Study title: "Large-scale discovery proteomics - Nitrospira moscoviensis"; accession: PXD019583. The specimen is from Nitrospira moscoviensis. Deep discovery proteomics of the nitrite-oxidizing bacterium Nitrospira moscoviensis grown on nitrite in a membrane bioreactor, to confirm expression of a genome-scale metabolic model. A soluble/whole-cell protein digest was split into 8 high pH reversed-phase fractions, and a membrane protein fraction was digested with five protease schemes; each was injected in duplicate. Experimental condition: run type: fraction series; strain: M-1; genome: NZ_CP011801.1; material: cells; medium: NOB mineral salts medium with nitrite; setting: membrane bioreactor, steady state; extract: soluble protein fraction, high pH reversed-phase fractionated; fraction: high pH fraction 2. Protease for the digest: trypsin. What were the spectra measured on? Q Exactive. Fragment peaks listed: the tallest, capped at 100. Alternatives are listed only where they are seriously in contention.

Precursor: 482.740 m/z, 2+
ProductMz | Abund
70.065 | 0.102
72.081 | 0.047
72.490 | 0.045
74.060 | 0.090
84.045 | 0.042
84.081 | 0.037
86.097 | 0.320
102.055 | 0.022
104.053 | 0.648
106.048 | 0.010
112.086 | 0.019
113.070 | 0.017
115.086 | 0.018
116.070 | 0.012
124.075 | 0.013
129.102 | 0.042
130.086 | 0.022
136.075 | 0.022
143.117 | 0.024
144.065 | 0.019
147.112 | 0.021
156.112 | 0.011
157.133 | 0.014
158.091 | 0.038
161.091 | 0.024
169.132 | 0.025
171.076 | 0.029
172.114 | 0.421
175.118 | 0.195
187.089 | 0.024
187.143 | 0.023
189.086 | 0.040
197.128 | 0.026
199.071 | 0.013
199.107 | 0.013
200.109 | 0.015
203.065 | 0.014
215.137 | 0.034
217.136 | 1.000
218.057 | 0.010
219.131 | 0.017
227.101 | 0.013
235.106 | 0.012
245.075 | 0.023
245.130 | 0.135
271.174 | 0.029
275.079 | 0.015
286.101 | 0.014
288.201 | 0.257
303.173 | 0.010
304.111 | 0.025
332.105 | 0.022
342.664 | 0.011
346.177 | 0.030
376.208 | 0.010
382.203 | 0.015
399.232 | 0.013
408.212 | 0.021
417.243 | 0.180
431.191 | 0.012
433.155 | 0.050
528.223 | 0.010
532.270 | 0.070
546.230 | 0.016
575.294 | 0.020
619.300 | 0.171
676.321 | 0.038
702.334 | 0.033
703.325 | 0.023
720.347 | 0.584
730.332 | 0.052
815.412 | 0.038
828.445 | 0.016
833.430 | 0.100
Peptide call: MLTSDEIR (very high)
Modified residues: none
Explained intensity: 77%
Bond coverage: 7 of 7
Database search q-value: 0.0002
Assigned peaks: 74.060 immonium T, 84.045 immonium E-H2O, 86.097 immonium L/I, 102.055 immonium E, 104.053 immonium M, 112.086 immonium R-NH3, 158.091 y1-NH3, 161.091 TS-CO internal, 171.076 TS-H2O internal, 175.118 y1, 187.143 LT-CO internal, 189.086 TS internal, 197.128 LT-H2O internal, 203.065 SD internal, 215.137 LT internal, 217.136 a2, 245.075 DE internal, 245.130 b2, 271.174 y2-NH3, 286.101 TSD-H2O internal, 288.201 y2, 304.111 TSD internal, 332.105 SDE internal, 346.177 b3, 399.232 y3-H2O, 408.212 y7-H2O 2+, 417.243 y3, 433.155 TSDE internal, 532.270 y4, 619.300 y5, 702.334 y6-H2O, 703.325 y6-NH3, 720.347 y6, 833.430 y7